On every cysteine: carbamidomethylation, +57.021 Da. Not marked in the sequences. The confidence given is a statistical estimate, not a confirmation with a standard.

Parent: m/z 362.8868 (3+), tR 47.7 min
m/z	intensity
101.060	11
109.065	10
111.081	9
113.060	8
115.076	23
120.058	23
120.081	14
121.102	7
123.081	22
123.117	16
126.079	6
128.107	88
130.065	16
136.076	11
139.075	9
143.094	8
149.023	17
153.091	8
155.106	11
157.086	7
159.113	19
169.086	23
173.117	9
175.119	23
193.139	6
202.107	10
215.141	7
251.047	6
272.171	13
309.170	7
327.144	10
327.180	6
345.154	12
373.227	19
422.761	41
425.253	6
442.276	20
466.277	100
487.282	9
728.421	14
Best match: [Acetyl]-ISVFRPGLR
How sure: confident, 99%
Could also be: nothing close
Mods: acetylation on the N-terminus
Calculated mass: 1085.6346 Da
Mass error: +3.7 ppm
Backbone bonds with an ion: 6 of 8
Protein match: Single-stranded DNA-binding protein, mitochondrial (SSBP1, Q04837)
Precursor neutral mass: 1085.639 Da
Residues whose order the peaks leave open: F4-R5, G7-L8
Assignments: 120.081 imm F; 128.107 a1; 173.117 y3 2+; 175.119 y1; 215.141 a2; 373.227 y6 2+; 422.761 y7 2+; 425.253 y4-NH3; 442.276 y4; 466.277 y8 2+; 728.421 y6-NH3

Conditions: The specimen is from Homo sapiens. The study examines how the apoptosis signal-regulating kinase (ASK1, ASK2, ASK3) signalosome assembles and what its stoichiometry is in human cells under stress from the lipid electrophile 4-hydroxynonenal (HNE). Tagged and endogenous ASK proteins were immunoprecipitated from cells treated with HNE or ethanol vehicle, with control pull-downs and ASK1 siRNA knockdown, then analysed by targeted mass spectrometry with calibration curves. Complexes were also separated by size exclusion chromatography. Sample details: tag: FLAG. The protease here was trypsin. Fragmentation used: HCD.